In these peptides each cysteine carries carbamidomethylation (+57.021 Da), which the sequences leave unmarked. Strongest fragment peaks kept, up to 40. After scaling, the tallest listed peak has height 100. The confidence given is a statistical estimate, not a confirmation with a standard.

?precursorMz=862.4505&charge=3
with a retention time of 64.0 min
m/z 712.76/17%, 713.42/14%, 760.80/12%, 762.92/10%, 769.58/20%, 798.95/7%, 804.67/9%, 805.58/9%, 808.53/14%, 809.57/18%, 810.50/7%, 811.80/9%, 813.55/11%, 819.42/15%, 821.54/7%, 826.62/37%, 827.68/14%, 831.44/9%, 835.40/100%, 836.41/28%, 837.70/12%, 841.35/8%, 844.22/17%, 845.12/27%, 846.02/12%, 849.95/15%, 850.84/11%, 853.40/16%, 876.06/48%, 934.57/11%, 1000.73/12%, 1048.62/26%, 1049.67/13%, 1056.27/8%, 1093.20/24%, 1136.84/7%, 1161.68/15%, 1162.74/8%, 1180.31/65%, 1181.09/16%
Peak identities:
mz,ion
769.58,b15++
826.62,b16++
835.40,y7
836.41,y7 M+1
876.06,b17++
934.57,y8
1048.62,y9
1049.67,y9 M+1
1093.20,y20++
1136.84,y21++
1161.68,y10
1162.74,y10 M+1
1180.31,y22++
Putative IDs:
  IISSPLTM(+15.99)ASHGNVLNVPAYETVR (prob. 0.45)
  IISSPLTM(+15.99)ASHGNVINVPAYETVR (prob. 0.45)
The sequence fits with Ile and with Leu.

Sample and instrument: Proteolysis was carried out with trypsin. The method of fragmentation was CID. MS2 resolution: low (0.5 m/z tolerance).